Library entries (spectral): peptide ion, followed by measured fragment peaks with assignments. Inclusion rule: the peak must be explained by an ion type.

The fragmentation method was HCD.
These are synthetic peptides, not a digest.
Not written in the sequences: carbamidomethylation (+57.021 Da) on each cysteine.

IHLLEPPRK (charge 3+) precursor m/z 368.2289
110.071 43 <immonium H> | 129.102 33 <y1-H2O>
130.087 21 <y1-NH3> | 147.113 9 <y1>
195.113 3 <internal PP> | 199.181 24 <internal LL-CO>
215.139 4 <internal LE-CO> | 223.156 40 <a2>
227.176 12 <internal LL> | 243.134 4 <internal LE>
249.163 45 <y4^2> | 251.150 100 <b2>
254.161 11 <internal PR> | 286.187 3 <y2-NH3>
303.214 8 <y2> | 304.679 8 <y5-H2O^2>
330.535 10 <y8^3> | 346.224 22 <b3-H2O>
351.214 12 <internal PPR> | 352.207 4 <b6^2>
364.234 82 <b3> | 382.256 3 <y3-H2O>
383.240 11 <y3-NH3> | 400.267 83 <y3>
449.322 3 <a4> | 477.319 10 <b4>
480.291 8 <y4-NH3> | 493.277 17 <internal HLLE>
497.320 94 <y4> | 606.362 3 <b5>
608.353 8 <y5-H2O> | 626.363 13 <y5>
739.447 14 <y6> | 852.529 4 <y7>
Estimated probability: 99%

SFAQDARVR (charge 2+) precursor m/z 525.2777
112.087 3 <immonium R-NH3> | 120.081 11 <immonium F>
175.119 40 <y1> | 200.103 6 <internal AQ>
207.113 100 <a2> | 235.108 55 <b2>
244.093 3 <internal QD> | 251.166 63 <y4^2>
274.187 7 <y2> | 306.145 15 <b3>
308.681 5 <y5^2> | 315.130 8 <internal AQD>
364.196 5 <y6-NH3^2> | 372.709 8 <y6^2>
399.715 5 <y7-NH3^2> | 408.228 31 <y7^2>
413.264 4 <y3-NH3> | 434.205 3 <b4>
473.248 4 <y8-NH3^2> | 481.762 18 <y8^2>
484.299 13 <y4-NH3> | 501.326 31 <y4>
516.272 27 <p-H2O^2> | 516.767 35 <p-NH3^2>
549.230 7 <b5> | 599.326 29 <y5-NH3>
616.353 11 <y5> | 726.403 3 <y6-H2O>
727.385 25 <y6-NH3> | 744.413 8 <y6>
776.370 14 <b7> | 797.436 4 <y7-H2O>
798.422 46 <y7-NH3> | 815.449 13 <y7>
847.443 10 <a8> | 875.437 12 <b8>
Estimated probability: 99%

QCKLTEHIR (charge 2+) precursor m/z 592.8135
175.118 2 <y1> | 289.098 2 <b2>
425.261 2 <y3> | 448.769 2 <y7^2>
513.252 2 <b4-NH3> | 528.784 2 <y8^2>
554.298 2 <y4> | 583.809 71 <p-H2O^2>
584.304 100 <p-NH3^2> | 655.354 6 <y5>
768.439 5 <y6> | 896.535 4 <y7>
Estimated probability: 99%